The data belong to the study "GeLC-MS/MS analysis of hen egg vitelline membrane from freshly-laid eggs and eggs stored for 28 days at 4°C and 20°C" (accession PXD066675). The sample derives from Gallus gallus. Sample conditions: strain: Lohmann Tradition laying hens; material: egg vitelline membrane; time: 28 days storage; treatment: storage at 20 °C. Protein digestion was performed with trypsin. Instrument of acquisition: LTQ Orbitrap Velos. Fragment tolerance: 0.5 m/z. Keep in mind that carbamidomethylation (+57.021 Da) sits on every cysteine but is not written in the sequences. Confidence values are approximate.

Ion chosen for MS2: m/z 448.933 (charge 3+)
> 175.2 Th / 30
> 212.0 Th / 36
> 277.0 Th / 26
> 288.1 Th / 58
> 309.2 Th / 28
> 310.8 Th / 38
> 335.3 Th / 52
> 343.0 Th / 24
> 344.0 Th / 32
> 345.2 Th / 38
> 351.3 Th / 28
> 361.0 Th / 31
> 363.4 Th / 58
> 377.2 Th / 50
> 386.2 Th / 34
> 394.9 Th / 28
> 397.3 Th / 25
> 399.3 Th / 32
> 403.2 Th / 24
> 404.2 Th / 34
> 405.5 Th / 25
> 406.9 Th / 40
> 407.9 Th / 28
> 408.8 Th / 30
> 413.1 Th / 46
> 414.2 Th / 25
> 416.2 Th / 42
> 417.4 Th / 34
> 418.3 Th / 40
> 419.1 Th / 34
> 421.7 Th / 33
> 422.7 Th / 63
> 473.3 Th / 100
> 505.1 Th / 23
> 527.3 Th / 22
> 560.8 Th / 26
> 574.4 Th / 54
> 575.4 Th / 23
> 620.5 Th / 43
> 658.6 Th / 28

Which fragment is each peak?
175.2 is y1, 288.1 is y2, 386.2 is b7 2+, 394.9 is y7 2+, 416.2 is y3, 473.3 is y4, 574.4 is y5, 575.4 is y5 M+1

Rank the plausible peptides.
KISEVTLTGQIR [confident]

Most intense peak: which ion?
The ion at m/z 473.3 is y4, corresponding to the last 4 residues (GQIR), charge 1+.

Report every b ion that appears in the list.
b7.

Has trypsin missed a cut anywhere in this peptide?
Yes: after K1 (1 in all).